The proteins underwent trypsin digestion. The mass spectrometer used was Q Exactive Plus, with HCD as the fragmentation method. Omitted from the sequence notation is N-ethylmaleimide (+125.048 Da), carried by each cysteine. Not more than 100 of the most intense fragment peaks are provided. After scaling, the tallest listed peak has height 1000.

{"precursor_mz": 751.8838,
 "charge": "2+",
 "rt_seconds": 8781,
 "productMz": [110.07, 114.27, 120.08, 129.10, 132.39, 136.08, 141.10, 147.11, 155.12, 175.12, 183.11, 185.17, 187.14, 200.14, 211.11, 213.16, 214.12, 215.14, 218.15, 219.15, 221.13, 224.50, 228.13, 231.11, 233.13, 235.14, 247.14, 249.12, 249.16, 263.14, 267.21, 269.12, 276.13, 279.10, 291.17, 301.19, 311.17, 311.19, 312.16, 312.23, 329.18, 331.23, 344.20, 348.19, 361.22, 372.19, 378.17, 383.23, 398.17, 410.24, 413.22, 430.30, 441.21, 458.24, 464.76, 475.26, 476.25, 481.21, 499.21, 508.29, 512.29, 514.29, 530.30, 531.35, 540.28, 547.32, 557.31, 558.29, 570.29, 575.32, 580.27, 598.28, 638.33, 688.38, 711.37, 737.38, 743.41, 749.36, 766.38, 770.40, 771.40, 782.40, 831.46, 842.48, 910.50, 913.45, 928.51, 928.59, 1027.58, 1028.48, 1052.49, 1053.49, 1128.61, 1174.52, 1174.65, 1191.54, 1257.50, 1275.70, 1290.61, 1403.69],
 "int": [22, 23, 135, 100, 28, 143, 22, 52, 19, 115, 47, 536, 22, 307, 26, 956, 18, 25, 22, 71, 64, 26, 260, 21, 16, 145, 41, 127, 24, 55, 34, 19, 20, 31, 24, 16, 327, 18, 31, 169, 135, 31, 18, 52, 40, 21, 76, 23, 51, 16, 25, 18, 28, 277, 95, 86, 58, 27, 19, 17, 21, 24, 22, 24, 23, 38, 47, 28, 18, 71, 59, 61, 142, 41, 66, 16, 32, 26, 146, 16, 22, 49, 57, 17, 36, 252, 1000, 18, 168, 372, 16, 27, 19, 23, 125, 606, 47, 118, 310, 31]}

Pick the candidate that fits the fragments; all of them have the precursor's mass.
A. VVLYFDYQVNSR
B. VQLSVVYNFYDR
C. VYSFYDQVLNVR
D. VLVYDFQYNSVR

It is D, VLVYDFQYNSVR.

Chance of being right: 0.99
Peak assignments:
120.08 → immonium F
136.08 → immonium Y
175.12 → y1
185.17 → a2
213.16 → b2
235.14 → internal VY-28
263.14 → internal VY
276.13 → internal FQ
279.10 → internal YD
312.23 → b3
344.20 → y3-17
361.22 → y3
378.17 → internal VYD
458.24 → y4-17
475.26 → y4
638.33 → y5
737.38 → b6
749.36 → y6-17
766.38 → y6
913.45 → y7
1028.48 → y8
1174.52 → y9-17
1191.54 → y9
1290.61 → y10
1403.69 → y11
Likely also present: NLTFVPGNETVLAK [z=2] - y1 147.11, y2 218.15, b2 228.13, b3 329.18, y3 331.23, y4 430.30, b4 476.25, y5 531.35, b5 575.32, y8 831.46, y9 928.51, y10 1027.58, y11 1174.65, y12 1275.70